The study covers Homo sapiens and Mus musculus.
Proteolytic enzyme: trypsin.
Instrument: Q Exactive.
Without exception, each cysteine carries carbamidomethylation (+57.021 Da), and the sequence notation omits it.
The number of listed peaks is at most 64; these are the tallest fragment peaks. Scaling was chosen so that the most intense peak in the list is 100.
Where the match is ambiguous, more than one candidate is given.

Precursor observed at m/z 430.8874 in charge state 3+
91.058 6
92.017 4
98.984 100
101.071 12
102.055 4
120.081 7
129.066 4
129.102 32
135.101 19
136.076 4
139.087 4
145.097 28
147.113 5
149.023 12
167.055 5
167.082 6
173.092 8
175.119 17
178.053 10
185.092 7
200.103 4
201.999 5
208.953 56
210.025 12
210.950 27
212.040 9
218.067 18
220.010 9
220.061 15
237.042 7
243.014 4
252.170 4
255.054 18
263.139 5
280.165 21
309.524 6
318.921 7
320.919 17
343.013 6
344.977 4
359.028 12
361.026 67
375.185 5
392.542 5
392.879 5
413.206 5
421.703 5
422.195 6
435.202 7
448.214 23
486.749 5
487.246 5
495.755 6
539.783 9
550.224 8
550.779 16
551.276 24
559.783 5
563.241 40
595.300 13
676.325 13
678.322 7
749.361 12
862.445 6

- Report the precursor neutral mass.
  1289.640 Da, which is the difference m/z − 1.00728 multiplied by 3.

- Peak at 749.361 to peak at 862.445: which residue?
  The peaks are 113.084 apart, matching leucine or isoleucine (L/I) with residue mass 113.084.

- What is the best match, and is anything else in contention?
  TAQQIAKDMER
Confidence: 99%

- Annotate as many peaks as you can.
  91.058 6 unassigned
92.017 4 unassigned
98.984 100 unassigned
101.071 12 Q immonium
102.055 4 E immonium
120.081 7 unassigned
129.066 4 unassigned
129.102 32 unassigned
135.101 19 unassigned
136.076 4 unassigned
139.087 4 unassigned
145.097 28 a(2)
147.113 5 unassigned
149.023 12 unassigned
167.055 5 unassigned
167.082 6 unassigned
173.092 8 b(2)
175.119 17 y(1)
178.053 10 unassigned
185.092 7 unassigned
200.103 4 unassigned
201.999 5 unassigned
208.953 56 unassigned
210.025 12 unassigned
210.950 27 unassigned
212.040 9 unassigned
218.067 18 unassigned
220.010 9 unassigned
220.061 15 unassigned
237.042 7 unassigned
243.014 4 unassigned
252.170 4 unassigned
255.054 18 unassigned
263.139 5 unassigned
280.165 21 unassigned
309.524 6 unassigned
318.921 7 unassigned
320.919 17 unassigned
343.013 6 unassigned
344.977 4 unassigned
359.028 12 unassigned
361.026 67 unassigned
375.185 5 y(6)^2+
392.542 5 unassigned
392.879 5 unassigned
413.206 5 unassigned
421.703 5 unassigned
422.195 6 unassigned
435.202 7 y(3)
448.214 23 unassigned
486.749 5 y(8)-H2O^2+
487.246 5 y(8)-NH3^2+
495.755 6 y(8)^2+
539.783 9 unassigned
550.224 8 y(4)
550.779 16 y(9)-H2O^2+
551.276 24 y(9)-NH3^2+
559.783 5 y(9)^2+
563.241 40 unassigned
595.300 13 y(10)^2+
676.325 13 unassigned
678.322 7 y(5)
749.361 12 y(6)
862.445 6 y(7)

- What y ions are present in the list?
  y1, y3, y4, y5, y6, y7, y8, y9 and y10.

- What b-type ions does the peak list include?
  b2.

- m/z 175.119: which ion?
  Ion y(1) is the peak at m/z 175.119: the last residue (R), charge 1+.

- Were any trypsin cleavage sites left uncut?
  1: after K7.